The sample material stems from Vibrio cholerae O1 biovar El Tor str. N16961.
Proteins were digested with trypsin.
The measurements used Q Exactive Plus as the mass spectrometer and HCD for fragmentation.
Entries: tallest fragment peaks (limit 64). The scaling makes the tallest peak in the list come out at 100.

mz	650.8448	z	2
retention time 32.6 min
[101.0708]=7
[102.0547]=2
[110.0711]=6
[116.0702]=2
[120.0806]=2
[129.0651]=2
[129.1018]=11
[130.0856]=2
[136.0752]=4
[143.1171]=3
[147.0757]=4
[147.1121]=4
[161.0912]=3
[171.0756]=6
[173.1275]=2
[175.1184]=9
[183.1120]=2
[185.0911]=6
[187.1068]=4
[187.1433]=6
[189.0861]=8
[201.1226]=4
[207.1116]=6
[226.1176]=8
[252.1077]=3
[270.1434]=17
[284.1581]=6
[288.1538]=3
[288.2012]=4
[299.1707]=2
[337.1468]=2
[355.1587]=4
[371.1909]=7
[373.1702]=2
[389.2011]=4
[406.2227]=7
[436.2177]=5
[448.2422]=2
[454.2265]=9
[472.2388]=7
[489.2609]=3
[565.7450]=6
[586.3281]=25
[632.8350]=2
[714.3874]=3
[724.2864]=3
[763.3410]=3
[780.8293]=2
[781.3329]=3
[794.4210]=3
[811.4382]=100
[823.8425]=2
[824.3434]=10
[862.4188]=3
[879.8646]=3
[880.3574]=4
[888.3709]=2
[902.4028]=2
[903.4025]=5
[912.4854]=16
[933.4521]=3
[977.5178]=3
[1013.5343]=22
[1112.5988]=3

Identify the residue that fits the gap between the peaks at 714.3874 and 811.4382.
The difference is 97.0508, which corresponds to proline (P), residue mass 97.0528.

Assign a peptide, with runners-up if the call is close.
STVTTPQPTAAAR (very strong, 99%)

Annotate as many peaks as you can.
y(8)	811.44
y(6)	586.33
y(10)	1013.53
b(3)-H2O	270.14
y(9)	912.49
y(1)	175.12
b(2)	189.09
internal PQ	226.12
b(4)-H2O	371.19
b(5)-H2O	472.24
Imm-Q	101.07
y(8)^2	406.22
b(2)-H2O	171.08
internal TV	201.12
b(4)	389.20
b(3)	288.15
y(7)	714.39
a(2)	161.09
y(11)	1112.60
internal TV-H2O	183.11
internal TV-CO	173.13

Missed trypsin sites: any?
No site was missed.

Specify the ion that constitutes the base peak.
m/z 811.4382 is due to y(8), that is, the last 8 residues (PQPTAAAR), charge 1+.

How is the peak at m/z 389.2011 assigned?
m/z 389.2011 represents b(4), namely the first 4 residues (STVT), charge 1+.

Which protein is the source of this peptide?
PepSY domain-containing protein (VC_A0891, Q9KL57), residues 2 to 14.